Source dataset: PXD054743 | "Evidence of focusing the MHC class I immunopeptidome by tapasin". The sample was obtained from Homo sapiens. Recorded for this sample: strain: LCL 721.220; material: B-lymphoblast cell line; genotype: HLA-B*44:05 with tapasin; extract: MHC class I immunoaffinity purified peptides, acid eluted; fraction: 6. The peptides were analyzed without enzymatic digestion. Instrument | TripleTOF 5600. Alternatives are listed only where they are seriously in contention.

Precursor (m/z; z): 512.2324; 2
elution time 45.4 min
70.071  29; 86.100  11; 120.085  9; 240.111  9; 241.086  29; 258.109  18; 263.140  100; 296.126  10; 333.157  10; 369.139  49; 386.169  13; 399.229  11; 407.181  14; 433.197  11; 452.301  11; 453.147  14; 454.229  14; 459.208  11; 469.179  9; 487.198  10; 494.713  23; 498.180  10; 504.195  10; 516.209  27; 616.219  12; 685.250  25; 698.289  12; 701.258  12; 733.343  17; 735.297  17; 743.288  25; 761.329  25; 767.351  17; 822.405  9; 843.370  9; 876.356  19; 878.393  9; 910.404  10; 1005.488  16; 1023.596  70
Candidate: QEQFGGNPF
Confidence in the match: 90%
Modifications: none | Chemical formula: C46H62N12O15 | Calculated monoisotopic mass: 1022.4458 Da | Precursor mass error: +4.4 ppm | Explained intensity: 35% | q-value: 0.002 | Residues whose order the peaks leave open: Q1-E2, F4-N7, P8-F9
Ion assignments:
* 241.086 = b2-NH3
* 258.109 = b2
* 263.140 = y2
* 333.157 = QFG internal
* 369.139 = b3-NH3
* 386.169 = b3
* 516.209 = b4-NH3
* 761.329 = b7